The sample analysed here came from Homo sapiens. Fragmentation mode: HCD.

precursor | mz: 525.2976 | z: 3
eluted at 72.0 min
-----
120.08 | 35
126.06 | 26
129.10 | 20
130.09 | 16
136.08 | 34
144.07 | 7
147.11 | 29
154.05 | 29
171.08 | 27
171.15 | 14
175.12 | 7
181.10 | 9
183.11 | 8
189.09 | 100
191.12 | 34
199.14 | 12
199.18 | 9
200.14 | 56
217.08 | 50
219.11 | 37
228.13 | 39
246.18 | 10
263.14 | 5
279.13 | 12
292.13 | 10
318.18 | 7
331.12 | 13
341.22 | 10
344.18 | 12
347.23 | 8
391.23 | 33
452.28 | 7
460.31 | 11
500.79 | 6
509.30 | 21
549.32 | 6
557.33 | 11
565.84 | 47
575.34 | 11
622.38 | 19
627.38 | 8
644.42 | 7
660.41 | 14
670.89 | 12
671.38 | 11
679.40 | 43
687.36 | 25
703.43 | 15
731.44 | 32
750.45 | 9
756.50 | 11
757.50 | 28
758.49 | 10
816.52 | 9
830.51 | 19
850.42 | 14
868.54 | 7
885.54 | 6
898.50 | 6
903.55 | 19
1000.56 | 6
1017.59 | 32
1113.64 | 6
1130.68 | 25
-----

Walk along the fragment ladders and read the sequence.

A neutral mass of 1572.871 Da follows from the precursor at m/z 525.2976 with charge 3+.

Beginning at water plus a proton (19.018), read the y ions from the C-terminus:
y1 147.11: +128.09 = K
y2 246.18: +99.07 = V
y3 347.23: +101.05 = T
y4 460.31: +113.08 = L/I
y5 575.34: +115.03 = D
y6 703.43: +128.09 = K
y7 816.52: +113.09 = L/I
y8 903.55: +87.03 = S
y9 1017.59: +114.04 = N
y10 1130.68: +113.09 = L/I
Remainder from the last y ion to MH+: 443.20 = a gap, left open

b ladder, read from the N-terminal end, beginning with a proton (1.007):
b2 217.08: +216.07 = a gap that may be D + T, or E + S (this step gives no order)
b3 331.12: +114.04 = N

The complement of y 1130.68 lies 113.09 from b 331.12: L/I

That gives {216.07}NLLNSLKDLTVK; these steps do not settle the rest. Any L could be I.

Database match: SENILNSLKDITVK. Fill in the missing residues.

SE accounts for the 216.07 gap (calc. 216.075).
The whole peptide comes to 1572.872 Da, against 1572.871 measured.

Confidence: secure
Assignments:
* 129.10 = y1-18
* 130.09 = y1-17
* 147.11 = y1
* 189.09 = a2
* 200.14 = int NI-28
* 217.08 = b2
* 228.13 = int NI
* 246.18 = y2
* 331.12 = b3
* 341.22 = int NIL
* 347.23 = y3
* 452.28 = y8^2
* 460.31 = y4
* 500.79 = y9-17^2
* 509.30 = y9^2
* 557.33 = y5-18
* 565.84 = y10^2
* 575.34 = y5
* 622.38 = y11^2
* 670.89 = y12-17^2
* 679.40 = y12^2
* 703.43 = y6
* 816.52 = y7
* 885.54 = y8-18
* 903.55 = y8
* 1000.56 = y9-17
* 1017.59 = y9
* 1113.64 = y10-17
* 1130.68 = y10